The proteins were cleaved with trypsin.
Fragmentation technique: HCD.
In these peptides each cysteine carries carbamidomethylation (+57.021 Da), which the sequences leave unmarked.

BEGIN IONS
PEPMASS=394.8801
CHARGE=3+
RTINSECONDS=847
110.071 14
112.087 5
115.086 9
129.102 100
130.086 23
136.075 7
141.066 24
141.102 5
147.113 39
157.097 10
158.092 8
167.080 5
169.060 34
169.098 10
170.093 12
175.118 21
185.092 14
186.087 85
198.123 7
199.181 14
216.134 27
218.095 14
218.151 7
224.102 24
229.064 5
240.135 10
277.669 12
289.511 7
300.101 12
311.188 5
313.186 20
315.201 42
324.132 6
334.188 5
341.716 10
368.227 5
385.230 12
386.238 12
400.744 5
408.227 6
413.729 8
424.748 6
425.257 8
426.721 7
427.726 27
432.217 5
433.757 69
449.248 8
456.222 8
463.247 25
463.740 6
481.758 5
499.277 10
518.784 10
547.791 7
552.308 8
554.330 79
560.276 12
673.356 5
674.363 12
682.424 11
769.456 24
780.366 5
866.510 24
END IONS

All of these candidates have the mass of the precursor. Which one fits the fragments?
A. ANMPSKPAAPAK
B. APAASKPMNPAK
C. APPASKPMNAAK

A, i.e. ANMPSKPAAPAK.

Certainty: 0.99
Peak labels: y1-H2O 129.102 | y1-NH3 130.086 | internal PA-CO 141.102 | y1 147.113 | internal PS-CO 157.097 | a2 158.092 | internal PS-H2O 167.080 | b2-NH3 169.060 | internal PA 169.098 | internal PS 185.092 | b2 186.087 | internal SK-H2O 198.123 | internal SK 216.134 | y2 218.151 | internal PAA 240.135 | y6^2 277.669 | b3-NH3 300.101 | internal PSK 313.186 | y3 315.201 | y7^2 341.716 | y4-H2O 368.227 | y8^2 385.230 | y4 386.238 | y9-H2O^2 424.748 | y9^2 433.757 | y10^2 499.277 | y11-NH3^2 547.791 | y6 554.330 | y7 682.424 | y8 769.456 | b8-NH3 780.366 | y9 866.510